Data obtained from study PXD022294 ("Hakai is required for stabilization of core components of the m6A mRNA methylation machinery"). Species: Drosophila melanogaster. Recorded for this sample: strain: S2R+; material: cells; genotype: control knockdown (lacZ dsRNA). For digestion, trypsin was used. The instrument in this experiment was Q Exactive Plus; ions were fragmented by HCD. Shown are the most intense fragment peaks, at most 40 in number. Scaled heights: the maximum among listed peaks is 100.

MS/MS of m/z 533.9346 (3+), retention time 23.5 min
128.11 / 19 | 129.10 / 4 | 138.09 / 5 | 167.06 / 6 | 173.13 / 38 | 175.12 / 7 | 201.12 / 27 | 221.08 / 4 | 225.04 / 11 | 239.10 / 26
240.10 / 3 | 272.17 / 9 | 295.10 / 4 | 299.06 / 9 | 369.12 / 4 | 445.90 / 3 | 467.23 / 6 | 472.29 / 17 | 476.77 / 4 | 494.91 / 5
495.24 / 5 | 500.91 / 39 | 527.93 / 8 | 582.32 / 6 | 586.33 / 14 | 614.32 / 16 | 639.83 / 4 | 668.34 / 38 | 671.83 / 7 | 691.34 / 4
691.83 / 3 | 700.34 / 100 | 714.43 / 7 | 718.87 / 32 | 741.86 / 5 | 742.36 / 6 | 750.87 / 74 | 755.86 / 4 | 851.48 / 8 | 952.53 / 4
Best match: VTGDM(ox)QTHKNPSLR [99%]
Modifications: oxidation on M5
Elemental formula: C65H110N22O23S
Monoisotopic mass: 1598.7835 Da
Mass error: -0.9 ppm
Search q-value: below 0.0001
From protein: Adenylyl cyclase-associated protein (capt, Q9VPX6)
Position in protein: 586-599
Protein's organism: Drosophila melanogaster
Neutral mass: 1598.782 Da
Peak assignments: 700.34 -> y12++ | 750.87 -> y13++ | 500.91 -> y13+++ | 668.34 -> y12-CH4SO++ | 173.13 -> a2+ | 718.87 -> y13-CH4SO++ | 201.12 -> b2+ | 472.29 -> y4+ | 614.32 -> y10++ | 586.33 -> y5+ | 851.48 -> y7+ | 527.93 -> prec-H2O+++ | 671.83 -> y11++ | 175.12 -> y1+ | 714.43 -> y6+ | 467.23 -> y12+++ | 582.32 -> y10-CH4SO++ | 742.36 -> y13-NH3++ | 741.86 -> y13-H2O++ | 952.53 -> y8+ | 691.34 -> y12-H2O++ | 639.83 -> y11-CH4SO++ | 476.77 -> y8++ | 691.83 -> y12-NH3++